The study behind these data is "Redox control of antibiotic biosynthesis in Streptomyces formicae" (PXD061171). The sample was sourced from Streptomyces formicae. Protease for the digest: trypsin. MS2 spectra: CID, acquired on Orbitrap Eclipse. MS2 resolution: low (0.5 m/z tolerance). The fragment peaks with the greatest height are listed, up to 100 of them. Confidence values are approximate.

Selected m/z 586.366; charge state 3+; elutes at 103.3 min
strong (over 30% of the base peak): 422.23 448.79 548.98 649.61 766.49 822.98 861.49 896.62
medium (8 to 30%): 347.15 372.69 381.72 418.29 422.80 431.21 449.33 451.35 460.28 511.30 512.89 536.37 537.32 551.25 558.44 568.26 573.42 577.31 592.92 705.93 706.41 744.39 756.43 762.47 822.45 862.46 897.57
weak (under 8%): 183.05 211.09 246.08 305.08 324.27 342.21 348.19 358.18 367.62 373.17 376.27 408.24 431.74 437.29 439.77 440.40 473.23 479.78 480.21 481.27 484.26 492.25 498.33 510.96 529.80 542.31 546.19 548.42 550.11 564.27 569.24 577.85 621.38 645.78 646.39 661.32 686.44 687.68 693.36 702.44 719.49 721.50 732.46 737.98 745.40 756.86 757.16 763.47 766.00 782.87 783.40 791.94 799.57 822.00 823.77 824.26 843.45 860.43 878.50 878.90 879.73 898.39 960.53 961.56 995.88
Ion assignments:
m/z 246.08: y2
m/z 347.15: y3
m/z 448.79: y8++
m/z 460.28: y4
m/z 473.23: b2-H2O
m/z 498.33: y9++
m/z 536.37: b8++
m/z 548.42: b3
m/z 548.98: y10++
m/z 573.42: y5
m/z 592.92: b9++
m/z 649.61: b10++
m/z 661.32: b4
m/z 686.44: y6
m/z 705.93: b11++
m/z 744.39: b5-H2O
m/z 745.40: b5-H2O 13C
m/z 756.43: b12++
m/z 762.47: b5
m/z 763.47: b5 13C
m/z 799.57: y7
m/z 843.45: b6-H2O
m/z 861.49: b6
m/z 862.46: b6 13C
m/z 896.62: y8
m/z 897.57: y8 13C
Suggested sequence: [+304.2071]-ADGLTVPILILTAR (confidence 0.99)
PTMs: a TMTpro tag on the N-terminus
Chemical formula: C74[13C]7H142N18[15N]2O22
Theoretical neutral mass: 1756.0783 Da
Explained intensity: 46%
From protein: Putative two-component system response regulator (KY5_3225c, A0A291Q9T4)
Residues: 69-82
Taxon: Streptomyces formicae
Neutral mass: 1756.076 Da
Order not shown by the fragments: A1-G3, A13-R14